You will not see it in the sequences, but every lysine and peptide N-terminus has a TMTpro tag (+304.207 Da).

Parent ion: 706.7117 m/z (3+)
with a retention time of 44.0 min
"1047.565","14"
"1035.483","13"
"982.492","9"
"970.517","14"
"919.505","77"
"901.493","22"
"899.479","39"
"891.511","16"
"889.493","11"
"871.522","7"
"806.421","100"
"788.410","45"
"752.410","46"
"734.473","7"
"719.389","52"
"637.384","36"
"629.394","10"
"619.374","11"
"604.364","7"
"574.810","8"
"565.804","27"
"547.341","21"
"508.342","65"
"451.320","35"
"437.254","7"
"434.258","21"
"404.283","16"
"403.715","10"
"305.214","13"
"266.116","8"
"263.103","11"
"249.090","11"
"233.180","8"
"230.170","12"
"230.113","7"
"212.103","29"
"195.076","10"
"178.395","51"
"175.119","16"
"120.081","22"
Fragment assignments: 451.320 [y1 +K], 508.342 [y2 +G], 637.384 [y3 +E], 752.410 [y4 +D], 899.479 [y5 +F], 970.517 [y6 +A], 434.258 [b1 +E], 547.341 [b2 +L], 604.364 [b3 +G], 719.389 [b4 +D], 806.421 [b5 +S], 919.505 [b6 +L], 1047.565 [b7 +Q], 619.374 [y3-H2O], 788.410 [b5-H2O], 901.493 [b6-H2O], 891.511 [a6], 212.103 [int(QT-H2O)], 230.113 [int(QT)], 263.103 [int(FD)], 120.081 [imm F], 305.214 [cleaved tag]
Best candidate: ELGDSLQTAFDEGK
Est. probability: 0.99
Other possibilities: none
PTMs: only the fixed ones; Elemental formula: C80[13C]14H150N18[15N]4O32; Calculated mass: 2117.1138 Da; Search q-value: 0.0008; From protein: Eukaryotic translation initiation factor 5A-1 (HYP2, P23301); Residues: 119-132; Taxon: Saccharomyces cerevisiae; Observed mass: 2117.113 Da

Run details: The origin of the sample is Saccharomyces cerevisiae. Experimental condition: strain: W303; material: cells; genotype: wild type; medium: YEPD (yeast extract, peptone, glucose); method: TMT isobaric labelling. Enzyme used for proteolysis: trypsin. For these spectra the fragmentation method was HCD.